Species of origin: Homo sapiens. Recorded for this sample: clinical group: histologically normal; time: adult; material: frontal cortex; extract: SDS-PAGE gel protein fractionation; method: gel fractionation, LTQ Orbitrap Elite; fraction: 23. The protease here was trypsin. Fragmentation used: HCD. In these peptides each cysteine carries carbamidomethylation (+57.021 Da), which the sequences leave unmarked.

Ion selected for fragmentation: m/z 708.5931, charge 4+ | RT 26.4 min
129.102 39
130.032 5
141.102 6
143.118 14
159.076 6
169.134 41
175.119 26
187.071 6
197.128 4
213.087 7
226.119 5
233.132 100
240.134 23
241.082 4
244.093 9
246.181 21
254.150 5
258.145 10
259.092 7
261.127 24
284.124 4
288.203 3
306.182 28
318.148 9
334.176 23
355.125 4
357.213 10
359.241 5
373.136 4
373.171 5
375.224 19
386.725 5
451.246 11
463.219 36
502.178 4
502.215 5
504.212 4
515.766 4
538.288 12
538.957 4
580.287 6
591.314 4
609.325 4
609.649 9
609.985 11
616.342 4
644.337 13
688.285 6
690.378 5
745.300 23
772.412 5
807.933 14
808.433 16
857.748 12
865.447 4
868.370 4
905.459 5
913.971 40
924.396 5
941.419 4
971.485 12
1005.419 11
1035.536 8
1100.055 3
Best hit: M[Oxidation]LGGEEEKDPDAQKKEEERQEALR
ID confidence: near certain, 99%
Modifications: oxidation on M1 | Molecular formula: C115H191N35O46S | Bonds covered: 19 of 23 | From protein: Complexin-2 (CPLX2, Q6PUV4) | Protein positions: 19-42 | Measured neutral mass: 2830.343 Da | Order not fixed by the main ion series: M1-L2, G4-E5, Q13-K14, Q20-E21
Fragment ions:
m/z 175.119: y_1
m/z 288.203: y_2
m/z 359.241: y_3
m/z 616.342: y_5
m/z 386.725: y_6++
m/z 451.246: y_7++
m/z 515.766: y_8++
m/z 580.287: y_9++
m/z 644.337: y_10++
m/z 772.412: y_12++
m/z 807.933: y_13++
m/z 538.957: y_13+++
m/z 865.447: y_14++
m/z 913.971: y_15++
m/z 609.649: y_15+++
m/z 971.485: y_16++
m/z 1035.536: y_17++
m/z 1100.055: y_18++
m/z 857.748: y_22+++
m/z 261.127: b_2
m/z 318.148: b_3
m/z 504.212: b_5
m/z 1005.419: b_9
m/z 905.459: y_15-NH3++
m/z 197.128: b_2-CH4SO
m/z 254.150: b_3-CH4SO
m/z 941.419: b_9-CH4SO
m/z 233.132: a_2
m/z 159.076: int GE-CO
m/z 187.071: int GE
m/z 213.087: int DP
m/z 240.134: int EK-H2O
m/z 241.082: int EE-H2O
m/z 244.093: int GGE
m/z 258.145: int EK
m/z 259.092: int EE
m/z 284.124: int PDA
m/z 373.136: int GGEE
m/z 373.171: int EKD
m/z 502.215: int EEKD
m/z 609.985: y_15+++ 13C
m/z 808.433: y_13++ 13C